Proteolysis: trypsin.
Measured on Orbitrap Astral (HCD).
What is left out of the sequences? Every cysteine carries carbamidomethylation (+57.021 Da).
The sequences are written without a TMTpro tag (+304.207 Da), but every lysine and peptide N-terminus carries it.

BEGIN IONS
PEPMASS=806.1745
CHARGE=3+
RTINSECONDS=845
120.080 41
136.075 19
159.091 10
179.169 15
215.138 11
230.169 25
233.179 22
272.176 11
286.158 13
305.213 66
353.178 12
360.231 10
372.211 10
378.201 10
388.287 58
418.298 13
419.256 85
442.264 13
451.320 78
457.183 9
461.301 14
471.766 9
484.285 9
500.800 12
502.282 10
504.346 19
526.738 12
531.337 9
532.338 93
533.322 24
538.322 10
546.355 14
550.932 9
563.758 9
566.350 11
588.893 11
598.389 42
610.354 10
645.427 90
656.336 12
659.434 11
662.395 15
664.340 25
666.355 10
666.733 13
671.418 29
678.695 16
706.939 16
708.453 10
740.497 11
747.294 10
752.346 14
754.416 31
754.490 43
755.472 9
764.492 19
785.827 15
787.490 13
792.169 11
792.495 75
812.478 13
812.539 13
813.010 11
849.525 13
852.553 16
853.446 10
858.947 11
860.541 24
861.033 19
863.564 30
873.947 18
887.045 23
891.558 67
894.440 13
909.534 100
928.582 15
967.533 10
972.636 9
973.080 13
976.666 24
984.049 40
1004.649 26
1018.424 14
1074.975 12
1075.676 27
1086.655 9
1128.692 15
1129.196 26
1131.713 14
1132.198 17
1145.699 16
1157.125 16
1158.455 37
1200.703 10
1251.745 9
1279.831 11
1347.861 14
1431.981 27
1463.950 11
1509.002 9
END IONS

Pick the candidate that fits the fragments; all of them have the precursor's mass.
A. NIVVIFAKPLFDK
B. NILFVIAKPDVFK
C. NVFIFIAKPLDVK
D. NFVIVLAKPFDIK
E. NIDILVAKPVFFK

Final answer: B, NILFVIAKPDVFK. b and y ions with a match: 6 for A, 16 for B, 2 for C, 2 for D and 4 for E.

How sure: 99%
Peak labels:
* 120.080 = imm(F)
* 305.213 = tag ion
* 419.256 = b1
* 451.320 = y1
* 504.346 = a2
* 532.338 = b2
* 598.389 = y2
* 645.427 = b3
* 671.418 = y6++
* 706.939 = y7++
* 754.490 = b8++
* 764.492 = a4
* 792.495 = b4
* 812.478 = y4
* 813.010 = y9++
* 860.541 = b10++
* 863.564 = a5
* 891.558 = b5
* 909.534 = y5
* 1004.649 = b6
* 1075.676 = b7